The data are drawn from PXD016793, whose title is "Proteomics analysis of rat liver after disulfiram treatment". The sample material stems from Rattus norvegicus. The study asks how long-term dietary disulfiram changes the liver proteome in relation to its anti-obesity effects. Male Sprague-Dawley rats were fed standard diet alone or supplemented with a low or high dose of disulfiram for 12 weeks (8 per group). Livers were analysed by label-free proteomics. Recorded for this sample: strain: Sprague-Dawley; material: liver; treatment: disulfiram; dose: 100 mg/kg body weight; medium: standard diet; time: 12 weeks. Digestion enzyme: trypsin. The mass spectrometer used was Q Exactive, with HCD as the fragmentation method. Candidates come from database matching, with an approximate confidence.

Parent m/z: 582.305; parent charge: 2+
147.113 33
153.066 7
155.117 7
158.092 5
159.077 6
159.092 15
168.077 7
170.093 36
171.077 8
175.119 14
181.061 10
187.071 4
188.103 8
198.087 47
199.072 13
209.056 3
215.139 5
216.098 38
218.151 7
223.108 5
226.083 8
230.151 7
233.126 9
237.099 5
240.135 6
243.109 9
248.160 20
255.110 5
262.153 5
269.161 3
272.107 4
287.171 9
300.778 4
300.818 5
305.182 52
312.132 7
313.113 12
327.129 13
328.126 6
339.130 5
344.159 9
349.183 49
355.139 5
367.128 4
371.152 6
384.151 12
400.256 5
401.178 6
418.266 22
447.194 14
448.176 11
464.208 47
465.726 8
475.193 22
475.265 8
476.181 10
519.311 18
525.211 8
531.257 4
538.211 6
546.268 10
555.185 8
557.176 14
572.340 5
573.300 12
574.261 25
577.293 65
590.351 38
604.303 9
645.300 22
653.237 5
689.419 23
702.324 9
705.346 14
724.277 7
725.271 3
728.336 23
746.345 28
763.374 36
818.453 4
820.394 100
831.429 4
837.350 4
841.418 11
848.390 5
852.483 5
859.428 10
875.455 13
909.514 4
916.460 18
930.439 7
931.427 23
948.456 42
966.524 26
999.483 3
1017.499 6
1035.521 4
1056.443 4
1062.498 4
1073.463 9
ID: QS(-h2o)GGYVATIGTK
Probability correct: 0.85
Lower-ranked matches: another sequence or form (confidence 0.15)
Modifications: dehydration on S2
Backbone bonds with an ion: 10 of 11
Marked peaks: y1 147.113; y2 248.160; y3 305.182; y4 418.266; y5 519.311; y6 590.351; y7 689.419; y8 852.483; y10 966.524; b2 198.087; b3 255.110; b4 312.132; b5 475.193; b6 574.261; b7 645.300; b8 746.345; b9 859.428; b10 916.460; b11 1017.499; y2-H2O 230.151; y3-H2O 287.171; y4-H2O 400.256; y6-H2O 572.340; b2-NH3 181.061; b3-H2O 237.099; b8-H2O 728.336; b9-H2O 841.418; b11-H2O 999.483; a2 170.093; a6 546.268; parent-H2O(2+) 573.300